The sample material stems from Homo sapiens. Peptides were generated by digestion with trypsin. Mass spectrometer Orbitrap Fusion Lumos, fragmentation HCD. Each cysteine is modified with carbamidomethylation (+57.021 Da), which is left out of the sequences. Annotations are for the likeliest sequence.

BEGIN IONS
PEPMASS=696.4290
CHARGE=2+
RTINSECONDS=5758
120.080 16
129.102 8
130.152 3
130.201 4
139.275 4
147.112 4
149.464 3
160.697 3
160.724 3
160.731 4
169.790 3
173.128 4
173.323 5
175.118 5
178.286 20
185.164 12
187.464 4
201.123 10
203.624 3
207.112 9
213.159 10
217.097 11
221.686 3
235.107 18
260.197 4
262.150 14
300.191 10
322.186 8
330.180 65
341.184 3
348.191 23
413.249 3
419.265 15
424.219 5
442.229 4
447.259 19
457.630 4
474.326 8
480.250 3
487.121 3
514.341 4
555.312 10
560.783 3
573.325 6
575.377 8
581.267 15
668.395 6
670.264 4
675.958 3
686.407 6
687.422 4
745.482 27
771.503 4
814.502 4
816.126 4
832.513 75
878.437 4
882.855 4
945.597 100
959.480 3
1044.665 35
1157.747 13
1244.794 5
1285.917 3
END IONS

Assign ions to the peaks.
147.112: y1 +K, 260.197: y2 +L, 474.326: y4 +TI, 575.377: y5 +T, 745.482: y7 +GL, 832.513: y8 +S, 945.597: y9 +I, 1044.665: y10 +V, 1157.747: y11 +L, 235.107: b2 +FS, 348.191: b3 +L, 447.259: b4 +V, 129.102: y1-H2O, 814.502: y8-H2O, 217.097: b2-H2O, 330.180: b3-H2O, 207.112: a2, 419.265: a4, 687.422: precursor-H2O++, 173.128: int SL-CO, 185.164: int LV-CO, 201.123: int SL, 213.159: int LV, 300.191: int SLV, 120.080: immonium F

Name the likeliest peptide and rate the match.
FSLVISGLTTILK
Chance of being right: 99%

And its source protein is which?
Neurofibromin (NF1, P21359), residues 51 to 63.